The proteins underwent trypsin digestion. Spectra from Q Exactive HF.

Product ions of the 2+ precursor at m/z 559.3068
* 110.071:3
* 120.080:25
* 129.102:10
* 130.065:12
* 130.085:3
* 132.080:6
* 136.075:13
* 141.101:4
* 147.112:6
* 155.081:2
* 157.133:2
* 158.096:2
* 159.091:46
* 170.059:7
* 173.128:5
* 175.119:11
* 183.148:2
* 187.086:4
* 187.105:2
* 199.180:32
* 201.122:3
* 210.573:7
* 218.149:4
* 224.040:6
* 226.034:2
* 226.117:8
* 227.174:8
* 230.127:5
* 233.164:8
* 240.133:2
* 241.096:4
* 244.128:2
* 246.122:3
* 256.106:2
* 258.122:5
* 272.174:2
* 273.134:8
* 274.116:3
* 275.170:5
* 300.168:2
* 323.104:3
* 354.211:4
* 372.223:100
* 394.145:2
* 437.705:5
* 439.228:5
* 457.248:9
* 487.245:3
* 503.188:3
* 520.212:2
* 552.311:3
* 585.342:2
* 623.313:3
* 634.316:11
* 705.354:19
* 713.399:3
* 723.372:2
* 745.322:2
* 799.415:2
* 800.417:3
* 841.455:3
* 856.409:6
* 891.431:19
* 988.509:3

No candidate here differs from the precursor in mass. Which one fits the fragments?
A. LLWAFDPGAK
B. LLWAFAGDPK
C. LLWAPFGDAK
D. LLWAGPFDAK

Result: A, LLWAFDPGAK.

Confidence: 99%
Peak labels: 147.112 -> y1, 218.149 -> y2, 275.170 -> y3, 372.223 -> y4, 487.245 -> y5, 244.128 -> y5^2+, 634.316 -> y6, 705.354 -> y7, 891.431 -> y8, 227.174 -> b2, 129.102 -> y1-H2O, 130.085 -> y1-NH3, 201.122 -> y2-NH3, 354.211 -> y4-H2O, 437.705 -> y8-NH3^2+, 199.180 -> a2, 155.081 -> int(PG), 226.117 -> int(PGA), 230.127 -> int(WA-CO), 258.122 -> int(WA), 272.174 -> int(LW-CO), 300.168 -> int(LW), 120.080 -> Imm-F, 159.091 -> Imm-W